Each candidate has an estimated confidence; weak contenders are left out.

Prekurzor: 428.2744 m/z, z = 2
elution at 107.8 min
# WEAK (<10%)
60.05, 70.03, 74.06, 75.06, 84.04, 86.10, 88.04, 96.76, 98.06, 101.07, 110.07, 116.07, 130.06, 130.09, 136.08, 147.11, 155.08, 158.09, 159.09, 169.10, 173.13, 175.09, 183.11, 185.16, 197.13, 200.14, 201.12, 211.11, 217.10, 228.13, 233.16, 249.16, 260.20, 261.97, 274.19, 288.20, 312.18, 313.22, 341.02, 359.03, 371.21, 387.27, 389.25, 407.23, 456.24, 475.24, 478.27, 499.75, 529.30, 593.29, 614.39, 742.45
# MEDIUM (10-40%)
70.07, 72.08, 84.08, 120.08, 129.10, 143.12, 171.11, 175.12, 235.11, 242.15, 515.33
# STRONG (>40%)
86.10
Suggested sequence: LGAVQVIR (prob. 0.99)
Modifications: none
Elemental formula: C38H70N12O10
Monoisotopic mass: 854.5338 Da
Error: +0.5 ppm
Backbone bonds with an ion: 6 of 7
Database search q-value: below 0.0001
From protein: EF-hand domain-containing protein (TRIADDRAFT_21712, B3RPL0)
Fragment annotation:
175.12 y1
288.20 y2
387.27 y3
515.33 y4
614.39 y5
171.11 b2
242.15 b3
158.09 y1-17
143.12 a2
200.14 int(VQ-28)
228.13 int(VQ)
72.08 immonium V
84.04 immonium Q-17
86.10 immonium L/I
101.07 immonium Q

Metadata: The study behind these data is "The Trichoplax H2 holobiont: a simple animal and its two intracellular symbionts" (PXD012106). Organism: Trichoplax sp. H2. Recorded for this sample: material: whole animals. Proteolysis: trypsin. Spectra from Q Exactive, fragmentation method HCD.